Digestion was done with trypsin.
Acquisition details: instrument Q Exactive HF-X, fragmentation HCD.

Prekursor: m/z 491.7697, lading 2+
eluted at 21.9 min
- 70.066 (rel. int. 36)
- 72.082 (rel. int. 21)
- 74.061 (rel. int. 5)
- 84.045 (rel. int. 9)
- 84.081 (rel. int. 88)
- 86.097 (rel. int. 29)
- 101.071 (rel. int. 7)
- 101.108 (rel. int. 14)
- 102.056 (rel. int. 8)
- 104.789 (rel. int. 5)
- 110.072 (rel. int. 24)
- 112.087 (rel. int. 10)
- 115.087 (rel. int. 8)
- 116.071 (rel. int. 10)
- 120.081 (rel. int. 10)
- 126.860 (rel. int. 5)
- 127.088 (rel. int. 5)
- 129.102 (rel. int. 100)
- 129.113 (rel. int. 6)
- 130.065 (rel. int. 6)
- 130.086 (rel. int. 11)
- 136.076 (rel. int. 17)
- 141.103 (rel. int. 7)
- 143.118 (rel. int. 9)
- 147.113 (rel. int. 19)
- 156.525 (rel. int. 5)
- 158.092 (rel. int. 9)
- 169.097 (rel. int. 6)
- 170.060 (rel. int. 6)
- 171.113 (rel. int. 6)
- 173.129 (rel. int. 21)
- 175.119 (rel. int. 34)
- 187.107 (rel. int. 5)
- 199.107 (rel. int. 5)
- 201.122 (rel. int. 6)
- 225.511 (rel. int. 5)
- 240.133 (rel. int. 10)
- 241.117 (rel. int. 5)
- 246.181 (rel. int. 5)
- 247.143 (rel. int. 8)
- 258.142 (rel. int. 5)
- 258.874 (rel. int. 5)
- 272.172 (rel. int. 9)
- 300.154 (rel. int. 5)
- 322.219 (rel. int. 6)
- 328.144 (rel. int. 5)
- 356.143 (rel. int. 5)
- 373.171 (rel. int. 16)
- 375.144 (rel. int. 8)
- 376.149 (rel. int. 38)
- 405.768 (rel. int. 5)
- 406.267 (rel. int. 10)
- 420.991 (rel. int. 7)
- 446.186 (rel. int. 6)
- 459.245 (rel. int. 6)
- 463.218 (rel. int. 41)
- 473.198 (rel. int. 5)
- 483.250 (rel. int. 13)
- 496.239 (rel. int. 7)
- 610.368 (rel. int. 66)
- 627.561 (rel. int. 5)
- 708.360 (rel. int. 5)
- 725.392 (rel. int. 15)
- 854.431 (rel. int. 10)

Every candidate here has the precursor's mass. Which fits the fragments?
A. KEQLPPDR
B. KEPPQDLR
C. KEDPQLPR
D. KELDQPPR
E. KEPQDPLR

Answer: C
Ion types: b and y; matched: 4 for A, 4 for B, 7 for C, 5 for D and 5 for E.

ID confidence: 0.99
Ion assignments: imm K-NH3 at 84.081 | y5 at 610.368 | imm P at 70.066 | y1 at 175.119 | imm L/I at 86.097 | b3 at 373.171 | y6 at 725.392 | a1 at 101.108 | prec-NH3++ at 483.250 | imm R-NH3 at 112.087 | b2-H2O at 240.133 | y7 at 854.431 | y1-NH3 at 158.092 | y2 at 272.172 | imm E-H2O at 84.045 | imm E at 102.056 | imm Q at 101.071 | imm R at 129.113 | b2 at 258.142 | b3-NH3 at 356.143 | y6-NH3 at 708.360 | b2-NH3 at 241.117